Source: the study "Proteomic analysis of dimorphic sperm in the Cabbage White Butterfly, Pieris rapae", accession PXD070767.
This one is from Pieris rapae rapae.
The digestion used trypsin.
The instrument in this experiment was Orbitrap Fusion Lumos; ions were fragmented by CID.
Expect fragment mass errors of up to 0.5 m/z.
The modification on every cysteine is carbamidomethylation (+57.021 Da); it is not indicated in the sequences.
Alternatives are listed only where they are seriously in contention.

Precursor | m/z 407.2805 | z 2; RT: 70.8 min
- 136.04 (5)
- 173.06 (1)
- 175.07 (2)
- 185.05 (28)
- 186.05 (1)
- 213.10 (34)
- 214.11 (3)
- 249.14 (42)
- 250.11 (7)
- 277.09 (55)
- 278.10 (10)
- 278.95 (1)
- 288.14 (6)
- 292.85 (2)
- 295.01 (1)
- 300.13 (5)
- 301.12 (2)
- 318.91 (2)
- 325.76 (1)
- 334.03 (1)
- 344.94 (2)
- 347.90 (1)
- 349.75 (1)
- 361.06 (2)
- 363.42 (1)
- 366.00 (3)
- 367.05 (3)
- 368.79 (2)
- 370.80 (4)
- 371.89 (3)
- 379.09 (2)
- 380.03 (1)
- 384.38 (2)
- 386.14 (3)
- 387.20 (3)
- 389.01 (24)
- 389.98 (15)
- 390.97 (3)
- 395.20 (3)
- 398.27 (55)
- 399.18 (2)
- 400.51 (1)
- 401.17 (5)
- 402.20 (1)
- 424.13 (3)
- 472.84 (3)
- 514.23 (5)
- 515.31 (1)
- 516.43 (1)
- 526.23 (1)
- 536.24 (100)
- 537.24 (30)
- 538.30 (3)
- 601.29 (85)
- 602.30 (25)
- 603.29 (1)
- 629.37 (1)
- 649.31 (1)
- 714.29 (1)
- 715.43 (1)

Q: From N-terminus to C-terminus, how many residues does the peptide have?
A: 7 residues in total.

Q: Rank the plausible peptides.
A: VISILLR
Match confidence: 0.99

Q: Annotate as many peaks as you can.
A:
m/z 175.07: y1
m/z 185.05: a2
m/z 213.10: b2
m/z 288.14: y2
m/z 300.13: b3
m/z 395.20: b4-H2O
m/z 398.27: precursor-H2O++
m/z 401.17: y3
m/z 402.20: y3 isotope
m/z 514.23: y4
m/z 515.31: y4 isotope
m/z 601.29: y5
m/z 602.30: y5 isotope

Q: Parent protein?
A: glutamine synthetase (PIBRA_LOCUS3624, A0A9P0T4N0, Pieris brassicae), residues 416 to 422 (not unique: other genes encoding it, 1).